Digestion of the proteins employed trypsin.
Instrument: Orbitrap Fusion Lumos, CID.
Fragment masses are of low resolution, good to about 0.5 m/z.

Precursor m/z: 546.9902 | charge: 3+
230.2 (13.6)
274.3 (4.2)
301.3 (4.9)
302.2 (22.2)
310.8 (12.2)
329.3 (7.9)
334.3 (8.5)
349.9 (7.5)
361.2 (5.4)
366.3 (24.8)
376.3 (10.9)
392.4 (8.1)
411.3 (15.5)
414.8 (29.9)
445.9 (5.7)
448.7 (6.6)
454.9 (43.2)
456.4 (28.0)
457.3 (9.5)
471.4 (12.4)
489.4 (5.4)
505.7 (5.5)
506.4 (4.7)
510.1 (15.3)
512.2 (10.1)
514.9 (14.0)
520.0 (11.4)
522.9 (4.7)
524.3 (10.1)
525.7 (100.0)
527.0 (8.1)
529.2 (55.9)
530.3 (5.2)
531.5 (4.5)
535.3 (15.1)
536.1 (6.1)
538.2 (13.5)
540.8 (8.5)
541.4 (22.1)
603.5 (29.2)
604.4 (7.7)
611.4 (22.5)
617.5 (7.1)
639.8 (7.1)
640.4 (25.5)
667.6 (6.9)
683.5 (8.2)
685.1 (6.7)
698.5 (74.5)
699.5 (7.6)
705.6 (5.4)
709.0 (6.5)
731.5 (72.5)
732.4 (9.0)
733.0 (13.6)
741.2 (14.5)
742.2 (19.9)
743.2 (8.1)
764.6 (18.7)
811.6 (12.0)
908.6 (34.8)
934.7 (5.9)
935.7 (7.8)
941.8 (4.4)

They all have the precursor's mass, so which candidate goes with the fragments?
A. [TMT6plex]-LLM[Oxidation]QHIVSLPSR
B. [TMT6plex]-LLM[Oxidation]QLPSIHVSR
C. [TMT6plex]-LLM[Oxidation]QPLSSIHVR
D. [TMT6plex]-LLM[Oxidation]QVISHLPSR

Pick C, [TMT6plex]-LLM[Oxidation]QPLSSIHVR.

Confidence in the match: 99%
Ions assigned:
y2	274.3
y6(2+)	349.9
y3	411.3
y8-H2O(2+)	445.9
y8(2+)	454.9
b2	456.4
b2 iso1	457.3
b6(2+)	471.4
b7(2+)	514.9
y4	524.3
precursor-H2O(3+)	541.4
b3	603.5
b3 iso1	604.4
y5	611.4
b10(2+)	683.5
y6	698.5
y6 iso1	699.5
b4	731.5
b4 iso1	732.4
b11(2+)	733.0
y8	908.6
b6	941.8